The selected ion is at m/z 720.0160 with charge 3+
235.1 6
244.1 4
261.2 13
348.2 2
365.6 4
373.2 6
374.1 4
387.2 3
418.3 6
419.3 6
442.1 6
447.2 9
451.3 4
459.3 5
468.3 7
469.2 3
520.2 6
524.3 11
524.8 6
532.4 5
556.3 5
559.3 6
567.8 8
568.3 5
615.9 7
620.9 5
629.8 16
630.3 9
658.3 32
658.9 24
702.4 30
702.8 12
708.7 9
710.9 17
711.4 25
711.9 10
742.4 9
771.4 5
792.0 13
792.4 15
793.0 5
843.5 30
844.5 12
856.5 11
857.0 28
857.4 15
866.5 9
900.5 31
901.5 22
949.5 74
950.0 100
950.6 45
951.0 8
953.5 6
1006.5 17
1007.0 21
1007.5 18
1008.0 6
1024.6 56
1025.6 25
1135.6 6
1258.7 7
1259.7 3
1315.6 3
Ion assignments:
mz,ion
261.2,y2 or b2
447.2,y4
532.4,b4
567.8,y11^2
620.9,b11-H2O^2
629.8,b11^2
658.3,b12^2
742.4,b14^2
792.0,b15^2
843.5,y8
844.5,y8 iso1
856.5,b16^2
866.5,b7
900.5,y9
901.5,y9 iso1
949.5,y18^2 or b18^2
953.5,b8
1006.5,b19^2 or b9-H2O
1007.5,b9-NH3
1024.6,b9
1025.6,b9 iso1
1258.7,b11
1259.7,b11 iso1
1315.6,b12
Candidate: IFRDNGYSAPHGPAVEADNK
How sure: secure, 99%
Mods: none
Calculated mass: 2157.0239 Da
Intensity explained: 47%
Cleavages seen: 9 of 19
Neutral mass: 2157.026 Da

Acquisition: This one is from Acidithiobacillus caldus. Proteolytic enzyme: trypsin. Instrument used: LTQ Orbitrap Elite. Low-resolution MS/MS; allow 0.5 m/z on fragment masses.